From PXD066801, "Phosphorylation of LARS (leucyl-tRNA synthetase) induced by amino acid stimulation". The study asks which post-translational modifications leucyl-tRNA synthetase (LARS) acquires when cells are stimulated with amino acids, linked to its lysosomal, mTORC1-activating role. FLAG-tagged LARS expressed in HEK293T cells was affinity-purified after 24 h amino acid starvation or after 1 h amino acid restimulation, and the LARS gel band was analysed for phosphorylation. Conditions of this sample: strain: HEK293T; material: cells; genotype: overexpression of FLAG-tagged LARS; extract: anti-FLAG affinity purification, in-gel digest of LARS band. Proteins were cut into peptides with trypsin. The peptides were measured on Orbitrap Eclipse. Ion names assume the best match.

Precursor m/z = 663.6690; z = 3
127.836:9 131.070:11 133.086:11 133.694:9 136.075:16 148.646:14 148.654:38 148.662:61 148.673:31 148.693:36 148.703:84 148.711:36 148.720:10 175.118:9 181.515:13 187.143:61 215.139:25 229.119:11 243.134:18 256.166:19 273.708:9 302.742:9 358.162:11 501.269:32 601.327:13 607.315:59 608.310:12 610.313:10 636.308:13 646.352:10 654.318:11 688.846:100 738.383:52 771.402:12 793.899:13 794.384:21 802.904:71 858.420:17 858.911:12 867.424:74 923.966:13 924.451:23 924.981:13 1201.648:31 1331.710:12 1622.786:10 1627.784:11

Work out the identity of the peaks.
{"175.118": "y1", "501.269": "y8 2+", "607.315": "y10 2+", "688.846": "y11 2+", "738.383": "y12 2+", "802.904": "y13 2+", "867.424": "y14 2+", "923.966": "y15 2+", "256.166": "b3", "793.899": "y13-H2O 2+", "794.384": "y13-NH3 2+", "858.420": "y14-H2O 2+", "858.911": "y14-NH3 2+", "187.143": "int(LT-CO)", "215.139": "int(LT)", "229.119": "int(EV)", "243.134": "int(LE)", "358.162": "int(EEV)", "136.075": "imm(Y)"}

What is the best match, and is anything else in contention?
AALEEVYPDLTPEETRR - confident

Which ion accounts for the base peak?
At m/z 688.846: y11 2+, corresponding to the last 11 residues (YPDLTPEETRR), charge 2+.